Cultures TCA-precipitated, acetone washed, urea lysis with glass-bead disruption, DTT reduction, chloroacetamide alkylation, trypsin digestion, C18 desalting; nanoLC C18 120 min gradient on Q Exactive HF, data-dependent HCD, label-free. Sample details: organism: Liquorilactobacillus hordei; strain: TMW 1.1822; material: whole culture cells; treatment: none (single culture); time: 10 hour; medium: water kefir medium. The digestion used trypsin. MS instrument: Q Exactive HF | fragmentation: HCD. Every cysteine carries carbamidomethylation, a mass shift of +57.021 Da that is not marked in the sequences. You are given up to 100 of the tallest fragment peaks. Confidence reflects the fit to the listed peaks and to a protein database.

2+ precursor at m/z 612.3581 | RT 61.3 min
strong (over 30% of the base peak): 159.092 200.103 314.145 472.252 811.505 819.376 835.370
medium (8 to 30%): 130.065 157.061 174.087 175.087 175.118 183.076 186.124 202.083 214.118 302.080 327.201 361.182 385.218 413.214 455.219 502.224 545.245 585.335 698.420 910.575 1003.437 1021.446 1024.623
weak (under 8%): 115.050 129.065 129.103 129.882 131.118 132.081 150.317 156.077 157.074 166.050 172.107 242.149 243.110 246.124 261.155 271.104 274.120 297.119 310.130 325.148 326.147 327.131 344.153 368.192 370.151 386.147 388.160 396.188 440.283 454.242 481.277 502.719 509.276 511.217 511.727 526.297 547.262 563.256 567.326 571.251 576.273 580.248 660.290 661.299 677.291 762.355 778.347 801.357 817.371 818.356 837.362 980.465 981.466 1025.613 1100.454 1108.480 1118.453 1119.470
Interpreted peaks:
y2+	261.155
y4+	472.252
y5+	585.335
y6+	698.420
y7+	811.505
y8+	910.575
y9+	1024.623
b2+	200.103
b3+	314.145
b4+	413.214
b5+	526.297
y1-H2O+	129.103
y4-H2O+	454.242
b2-NH3+	183.076
b3-NH3+	297.119
b4-NH3+	396.188
b5-NH3+	509.276
a2+	172.107
a4+	385.218
NV-CO internal	186.124
NV internal	214.118
QN internal	243.110
PNN internal	326.147
NVI internal	327.201
Best hit: AQNVIILPNNK, 99%
Mods: none | Elemental formula: C54H94N16O16 | Calculated monoisotopic mass: 1222.7034 Da | Precursor mass error: -1.4 ppm | Backbone bonds with an ion: 7 of 10 | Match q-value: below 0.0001 | Protein: DhaL domain-containing protein (BSQ49_07610, A0A3S6QSD2) | Location: 394-404 | Protein's organism: Liquorilactobacillus hordei | Observed mass: 1222.702 Da | Order not fixed by the main ion series: A1-Q2, P8-N9, N10-K11